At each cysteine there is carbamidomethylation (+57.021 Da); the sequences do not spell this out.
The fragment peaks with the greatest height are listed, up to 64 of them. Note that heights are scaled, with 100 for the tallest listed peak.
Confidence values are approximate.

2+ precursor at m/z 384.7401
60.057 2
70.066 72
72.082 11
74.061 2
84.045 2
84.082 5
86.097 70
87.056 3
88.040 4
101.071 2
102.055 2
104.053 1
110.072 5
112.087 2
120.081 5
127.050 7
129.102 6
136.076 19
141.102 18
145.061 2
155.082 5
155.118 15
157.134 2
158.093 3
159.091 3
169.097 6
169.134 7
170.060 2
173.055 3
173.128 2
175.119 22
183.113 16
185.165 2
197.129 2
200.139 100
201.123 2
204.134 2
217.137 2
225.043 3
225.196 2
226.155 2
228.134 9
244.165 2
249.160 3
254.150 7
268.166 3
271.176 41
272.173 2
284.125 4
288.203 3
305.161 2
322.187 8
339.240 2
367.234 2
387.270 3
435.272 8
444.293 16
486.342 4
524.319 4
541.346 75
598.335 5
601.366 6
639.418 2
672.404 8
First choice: NIPGVLR
Reliability: firm, 99%
Could also be: none close
Mods: none; Error: +0.4 ppm; Bonds covered: 5 of 6; From protein: D-3-phosphoglycerate dehydrogenase (serA, Q1CYP3); Residues: 355-361; Protein's organism: Myxococcus xanthus; Residues whose order the peaks leave open: N1-I2
Assignments: {"y1": 175.119, "y2": 288.203, "y3": 387.270, "y4": 444.293, "y5": 541.346, "y5^2": 271.176, "b2": 228.134, "y1-NH3": 158.093, "y5-NH3": 524.319, "a1": 87.056, "a2": 200.139, "PG internal": 155.082, "PGV internal": 254.150, "IPG internal": 268.166, "IPGV internal": 367.234, "immonium P": 70.066, "immonium V": 72.082, "immonium L/I": 86.097, "immonium R-NH3": 112.087}

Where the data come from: Organism(s): Myxococcus xanthus DK 1622. Sample details: strain: DK1622 derivative. The enzyme used for digestion was trypsin. What were the spectra measured on? Q Exactive.